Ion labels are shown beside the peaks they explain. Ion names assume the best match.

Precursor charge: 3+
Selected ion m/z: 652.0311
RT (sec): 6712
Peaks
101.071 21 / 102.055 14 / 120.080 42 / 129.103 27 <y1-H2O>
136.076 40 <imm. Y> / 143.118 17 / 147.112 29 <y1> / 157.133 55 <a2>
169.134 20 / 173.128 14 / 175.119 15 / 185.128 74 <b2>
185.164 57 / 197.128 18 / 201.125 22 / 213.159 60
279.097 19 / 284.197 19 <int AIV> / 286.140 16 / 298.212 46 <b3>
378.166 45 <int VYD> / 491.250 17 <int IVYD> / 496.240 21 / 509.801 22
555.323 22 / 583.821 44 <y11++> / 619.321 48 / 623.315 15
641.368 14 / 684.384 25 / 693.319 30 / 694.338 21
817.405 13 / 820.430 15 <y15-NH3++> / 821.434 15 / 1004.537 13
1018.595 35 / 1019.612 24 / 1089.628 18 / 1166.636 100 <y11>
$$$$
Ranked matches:
1. LAIVYDIPMALNHATAIK (0.60)
2. none of these (0.40)
Precursor neutral mass: 1953.071 Da

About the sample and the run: The proteins underwent trypsin digestion. Acquisition: HCD on Orbitrap Exploris 480.